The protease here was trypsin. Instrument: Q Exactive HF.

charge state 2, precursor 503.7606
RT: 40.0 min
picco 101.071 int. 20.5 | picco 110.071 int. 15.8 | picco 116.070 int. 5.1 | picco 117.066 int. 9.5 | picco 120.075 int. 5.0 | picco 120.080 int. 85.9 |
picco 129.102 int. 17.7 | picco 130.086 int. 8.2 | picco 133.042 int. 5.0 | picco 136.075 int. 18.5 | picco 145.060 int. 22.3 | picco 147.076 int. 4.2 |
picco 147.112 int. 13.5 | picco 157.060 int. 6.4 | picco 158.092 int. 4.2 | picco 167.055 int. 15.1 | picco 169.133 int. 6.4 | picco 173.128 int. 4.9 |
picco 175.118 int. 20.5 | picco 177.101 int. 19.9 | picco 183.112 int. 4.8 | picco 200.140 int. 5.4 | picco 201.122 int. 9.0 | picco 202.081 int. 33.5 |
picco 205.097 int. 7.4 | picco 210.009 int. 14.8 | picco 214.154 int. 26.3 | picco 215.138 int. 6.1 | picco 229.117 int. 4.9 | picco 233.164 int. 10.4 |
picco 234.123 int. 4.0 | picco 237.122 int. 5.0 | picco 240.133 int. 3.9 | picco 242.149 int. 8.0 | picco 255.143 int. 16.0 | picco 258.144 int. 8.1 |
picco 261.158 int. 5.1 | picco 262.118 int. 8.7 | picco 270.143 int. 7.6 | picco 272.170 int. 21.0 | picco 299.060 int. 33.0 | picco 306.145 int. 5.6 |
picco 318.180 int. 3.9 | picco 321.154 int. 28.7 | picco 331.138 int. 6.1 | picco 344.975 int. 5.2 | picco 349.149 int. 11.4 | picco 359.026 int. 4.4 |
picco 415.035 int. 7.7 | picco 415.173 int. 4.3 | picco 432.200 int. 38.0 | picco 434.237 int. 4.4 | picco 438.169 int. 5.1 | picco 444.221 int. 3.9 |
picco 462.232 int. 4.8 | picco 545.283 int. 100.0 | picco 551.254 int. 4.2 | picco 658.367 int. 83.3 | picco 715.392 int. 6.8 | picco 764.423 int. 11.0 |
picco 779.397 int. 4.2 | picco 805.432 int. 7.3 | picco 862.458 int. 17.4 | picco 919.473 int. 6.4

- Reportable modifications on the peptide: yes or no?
  Yes. Mods: carbamidomethylation on C7.

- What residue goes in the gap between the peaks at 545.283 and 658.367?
  Spacing 113.084 -> leucine or isoleucine (L/I), residue mass 113.084.

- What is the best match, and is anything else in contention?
  SGGFLLC(+57.02)PR (prob. 0.99)

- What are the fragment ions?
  {"y4": 545.283, "immonium F": 120.080, "y5": 658.367, "y3": 432.200, "b3": 202.081, "a4": 321.154, "b2": 145.060, "y2": 272.170, "y1": 175.118, "internal GF-CO": 177.101, "y7": 862.458, "y2-NH3": 255.143, "b4": 349.149, "internal FL-CO": 233.164, "a2": 117.066, "internal GGF": 262.118, "internal GF": 205.097, "y6": 805.432, "y8": 919.473, "b4-H2O": 331.138, "internal FL": 261.158, "immonium C(cam)": 133.042, "b5": 462.232, "a5": 434.237, "y3-NH3": 415.173, "y1-NH3": 158.092, "internal GFL": 318.180, "b5-H2O": 444.221}

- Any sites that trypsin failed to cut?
  Count: 0.

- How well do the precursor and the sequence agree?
  Calc. m/z 503.7606, error +0.1 ppm.

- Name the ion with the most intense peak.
  m/z 545.283 is labelled y4, which refers to the last 4 residues (LCPR), charge 1+.